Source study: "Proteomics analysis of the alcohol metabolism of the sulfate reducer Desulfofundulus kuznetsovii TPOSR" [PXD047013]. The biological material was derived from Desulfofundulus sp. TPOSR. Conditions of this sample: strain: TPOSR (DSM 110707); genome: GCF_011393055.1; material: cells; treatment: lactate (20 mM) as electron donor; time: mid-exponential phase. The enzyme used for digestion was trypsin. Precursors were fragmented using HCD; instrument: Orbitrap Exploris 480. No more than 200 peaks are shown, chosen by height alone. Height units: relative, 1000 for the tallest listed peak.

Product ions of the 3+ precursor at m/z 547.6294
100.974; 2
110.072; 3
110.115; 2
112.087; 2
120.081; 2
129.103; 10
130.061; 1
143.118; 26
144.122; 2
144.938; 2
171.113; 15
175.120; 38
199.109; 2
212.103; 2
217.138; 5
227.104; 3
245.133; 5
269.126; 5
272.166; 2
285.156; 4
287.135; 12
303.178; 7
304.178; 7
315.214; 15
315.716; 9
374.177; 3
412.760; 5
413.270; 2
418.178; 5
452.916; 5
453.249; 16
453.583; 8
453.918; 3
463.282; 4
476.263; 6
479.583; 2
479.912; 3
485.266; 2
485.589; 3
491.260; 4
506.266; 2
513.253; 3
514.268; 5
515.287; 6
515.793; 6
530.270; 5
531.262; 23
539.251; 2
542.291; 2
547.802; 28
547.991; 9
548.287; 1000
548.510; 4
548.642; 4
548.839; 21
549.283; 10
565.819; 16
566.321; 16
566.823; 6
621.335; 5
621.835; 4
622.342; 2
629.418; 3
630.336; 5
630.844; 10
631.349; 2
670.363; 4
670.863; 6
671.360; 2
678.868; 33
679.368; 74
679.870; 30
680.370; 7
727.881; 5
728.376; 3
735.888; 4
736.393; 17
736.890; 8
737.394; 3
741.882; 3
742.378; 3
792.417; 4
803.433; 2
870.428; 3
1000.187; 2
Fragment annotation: 175.120 y1 +R, 629.418 y5, 315.214 y5^2, 565.819 y10^2, 630.336 y11^2 +E, 678.868 y12^2 +P, 452.916 y12^3, 735.888 y13^2 +N, 171.113 b2 +GL, 285.156 b3 +N, 621.335 y11-18^2, 143.118 a2, 112.087 immonium R-17, 144.122 a2+i, 315.716 y5^2+i, 566.321 y10^2+i, 566.823 y10^2+2i, 621.835 y11-18^2+i, 622.342 y11-18^2+2i
Peptide: GLNPETGVEDKRVAR (confident)
Modified residues: none
Chemical formula: C68H117N23O24
Precursor error: +1.3 ppm
Matched intensity: 13%
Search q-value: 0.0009
From protein: Elongation factor G (fusA, A0A1M6LYS9)
Neutral mass: 1639.866 Da
Stretches of unproven order: G1-L2, T6-D10, K11-A14